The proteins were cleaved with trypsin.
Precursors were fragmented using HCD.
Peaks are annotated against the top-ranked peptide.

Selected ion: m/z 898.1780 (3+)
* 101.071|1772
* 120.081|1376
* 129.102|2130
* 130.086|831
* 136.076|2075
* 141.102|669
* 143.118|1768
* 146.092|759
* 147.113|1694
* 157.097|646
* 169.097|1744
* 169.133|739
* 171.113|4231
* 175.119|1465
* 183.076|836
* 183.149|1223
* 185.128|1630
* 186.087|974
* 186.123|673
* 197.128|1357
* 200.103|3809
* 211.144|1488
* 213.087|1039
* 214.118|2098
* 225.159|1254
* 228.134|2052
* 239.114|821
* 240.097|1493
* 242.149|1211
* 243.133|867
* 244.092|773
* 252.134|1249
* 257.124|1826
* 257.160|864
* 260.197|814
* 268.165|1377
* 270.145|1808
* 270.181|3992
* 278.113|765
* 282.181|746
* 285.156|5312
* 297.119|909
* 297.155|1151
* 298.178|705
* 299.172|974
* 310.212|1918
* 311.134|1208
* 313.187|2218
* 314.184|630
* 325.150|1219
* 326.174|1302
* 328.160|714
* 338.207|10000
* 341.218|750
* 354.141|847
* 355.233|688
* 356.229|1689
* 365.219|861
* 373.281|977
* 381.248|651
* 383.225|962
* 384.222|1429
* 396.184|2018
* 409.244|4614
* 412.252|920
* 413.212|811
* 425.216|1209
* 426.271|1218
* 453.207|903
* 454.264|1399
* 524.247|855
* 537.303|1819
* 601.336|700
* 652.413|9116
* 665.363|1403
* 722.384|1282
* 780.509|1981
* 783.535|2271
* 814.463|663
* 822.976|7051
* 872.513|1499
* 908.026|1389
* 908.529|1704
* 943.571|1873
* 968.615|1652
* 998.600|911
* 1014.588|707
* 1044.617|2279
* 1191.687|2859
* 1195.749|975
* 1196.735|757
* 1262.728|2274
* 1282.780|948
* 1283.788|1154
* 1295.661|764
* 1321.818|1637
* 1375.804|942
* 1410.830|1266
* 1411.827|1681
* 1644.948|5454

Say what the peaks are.
338.207 [b3], 652.413 [y6], 822.976 [y15++], 1644.948 [y15], 285.156 [internal-GGVA], 409.244 [b4], 270.181 [internal-VAV], 1191.687 [y10], 1044.617 [y9], 1262.728 [y11], 313.187 [internal-LAQ], 214.118 [internal-GGV], 136.076 [imm Y], 228.134 [internal-GVA], 780.509 [y7], 310.212 [a3], 943.571 [y8], 537.303 [b5], 270.145 [internal-PAT], 101.071 [imm Q], 908.529 [y17++ isotope], 872.513 [y16++], 175.119 [y1], 665.363 [b6], 454.264 [internal-PATLA], 908.026 [y17++], 268.165 [internal-AVP], 120.081 [imm F], 197.128 [a2], 722.384 [b7], 252.134 [internal-PPG], 426.271 [internal-LLAQ], 383.225 [internal-PATL], 1375.804 [y12], 365.219 [internal-PPGL], 328.160 [internal-AQQ], 1014.588 [y20++], 601.336 [internal-PATLAF], 814.463 [y15-NH3++], 381.248 [a4]

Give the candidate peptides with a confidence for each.
[Gln->pyro-Glu]-QLLAQQGGVAVPATLAFTYKPPGLLR (almost certain)

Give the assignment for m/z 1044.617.
m/z 1044.617 is labelled y9, which refers to the last 9 residues (TYKPPGLLR), charge 1+.

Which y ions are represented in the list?
y1, y6, y7, y8, y9, y10, y11, y12, y15, y16, y17 and y20.

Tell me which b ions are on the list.
b3, b4, b5, b6 and b7.

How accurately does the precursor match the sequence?
The calculated m/z comes out at 898.1777, for an error of +0.4 ppm.